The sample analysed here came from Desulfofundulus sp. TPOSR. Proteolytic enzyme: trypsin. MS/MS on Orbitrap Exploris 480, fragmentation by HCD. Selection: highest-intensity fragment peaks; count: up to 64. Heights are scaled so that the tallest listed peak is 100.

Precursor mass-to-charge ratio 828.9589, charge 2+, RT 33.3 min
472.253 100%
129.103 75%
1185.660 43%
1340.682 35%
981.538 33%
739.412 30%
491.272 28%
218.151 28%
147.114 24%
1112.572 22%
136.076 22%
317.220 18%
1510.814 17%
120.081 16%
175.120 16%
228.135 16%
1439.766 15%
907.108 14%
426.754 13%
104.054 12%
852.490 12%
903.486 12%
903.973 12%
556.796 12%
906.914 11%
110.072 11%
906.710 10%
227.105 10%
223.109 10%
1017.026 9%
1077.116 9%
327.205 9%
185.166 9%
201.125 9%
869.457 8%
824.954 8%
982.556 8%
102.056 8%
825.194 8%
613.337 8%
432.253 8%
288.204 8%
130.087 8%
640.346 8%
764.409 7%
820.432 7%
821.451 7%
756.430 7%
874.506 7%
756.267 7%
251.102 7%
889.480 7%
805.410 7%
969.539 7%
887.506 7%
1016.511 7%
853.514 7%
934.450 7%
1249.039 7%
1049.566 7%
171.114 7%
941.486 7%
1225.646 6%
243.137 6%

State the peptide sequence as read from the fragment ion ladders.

Given a precursor m/z of 828.9589 and a charge of 2+, the neutral mass equals 1655.903 Da.

Stepping through the y ions from the C-terminus, beginning from water plus a proton (19.018):
y1 147.114: +128.096 = K
y2 218.151: +71.037 = A
y3 317.220: +99.069 = V
y4 432.253: +115.033 = D
y 805.410: +373.157 = a gap, not read here
y 1185.660: +380.250 = a gap, not read here
Subtracting the last y ion from MH+: 471.25 = a gap, not read here

b ions, from the N-terminus, starting at a proton (1.007):
b 472.253: +471.246 = a gap, not read here
b 640.346: +168.093 = a gap, perhaps A + P
b 739.412: +99.066 = V
b 852.490: +113.078 = L/I
b 981.538: +129.048 = E
b 1112.572: +131.034 = M
b 1340.682: +228.110 = a gap, perhaps D + L/I, or E + V, or M + P
b 1439.766: +99.084 = V
b 1510.814: +71.048 = A
Interval from the last b ion to the full peptide (MH+ less H2O): 128.09 = K

From b 1112.572, y 432.253 and the neutral mass: 113.09 = L/I

Reading, N- to C-terminus: <gap 471.246><gap 168.093>VLEMLDVAK (unresolved stretches are given as masses). Any L could be I.

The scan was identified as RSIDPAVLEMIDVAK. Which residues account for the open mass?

471.246: RSID, 471.244 by calculation
168.093: PA, 168.090 by calculation
Its calculated mass is 1655.892 Da, and the precursor gives 1655.903.

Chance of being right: 0.99
Fragment annotation: 472.253 b(4) | 129.103 y(1)-H2O | 1185.660 y(11) | 1340.682 b(12) | 981.538 b(9) | 739.412 b(7) | 491.272 b(9)++ | 218.151 y(2) | 147.114 y(1) | 1112.572 b(10) | 317.220 y(3) | 1510.814 b(14) | 1439.766 b(13) | 426.754 b(8)++ | 104.054 Imm-M | 852.490 b(8) | 556.796 b(10)++ | 201.125 y(2)-NH3 | 102.056 Imm-E | 613.337 b(11)++ | 432.253 y(4) | 130.087 y(1)-NH3 | 640.346 b(6) | 820.432 p-NH3++ | 805.410 y(7) | 171.114 int. AV | 243.137 int. LE